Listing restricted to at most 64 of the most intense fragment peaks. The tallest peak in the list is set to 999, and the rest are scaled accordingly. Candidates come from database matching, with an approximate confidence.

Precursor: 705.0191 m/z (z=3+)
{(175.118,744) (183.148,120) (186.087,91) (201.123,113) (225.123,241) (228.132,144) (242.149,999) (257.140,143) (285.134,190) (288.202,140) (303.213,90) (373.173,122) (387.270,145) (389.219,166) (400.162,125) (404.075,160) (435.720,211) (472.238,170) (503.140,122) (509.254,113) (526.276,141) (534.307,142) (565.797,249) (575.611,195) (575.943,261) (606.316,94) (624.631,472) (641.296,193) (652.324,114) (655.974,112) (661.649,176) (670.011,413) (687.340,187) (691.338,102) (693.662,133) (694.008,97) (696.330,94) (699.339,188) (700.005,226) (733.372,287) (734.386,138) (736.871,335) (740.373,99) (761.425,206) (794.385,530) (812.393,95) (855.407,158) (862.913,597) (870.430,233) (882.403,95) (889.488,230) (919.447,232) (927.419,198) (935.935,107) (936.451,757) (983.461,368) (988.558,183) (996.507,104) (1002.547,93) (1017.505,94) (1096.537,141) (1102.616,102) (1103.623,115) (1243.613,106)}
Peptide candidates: {"LQFHDVAGDIFHQQC[Propionamide]KR": "leaning"}
Neutral mass: 2112.035 Da
Peak annotations:
175.118 y1
225.123 b2-NH3
228.132 int(VAG)
242.149 b2
257.140 int(FH-CO)
285.134 int(FH)
303.213 y2
389.219 b3
400.162 int(FHD)
435.720 y6^2+
509.254 y7^2+
526.276 b4
565.797 y8^2+
575.611 y14^3+
575.943 y14^3+ 13C
624.631 y15^3+
641.296 b5
687.340 y11^2+
699.339 prec-NH3^3+
733.372 y5
736.871 y12^2+
740.373 b6
794.385 y13^2+
862.913 y14^2+
870.430 y6
936.451 y15^2+
983.461 b9
1017.505 y7
1096.537 b10
1243.613 b11

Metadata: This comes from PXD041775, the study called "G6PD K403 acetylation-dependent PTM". The sample derives from Homo sapiens. Sample conditions: strain: HEK293T; material: immunoprecipitated Flag-tagged G6PD (gel band); extract: anti-Flag immunoprecipitation, in-gel tryptic digest. Enzyme: trypsin. Instrument = Q Exactive; fragmentation = HCD.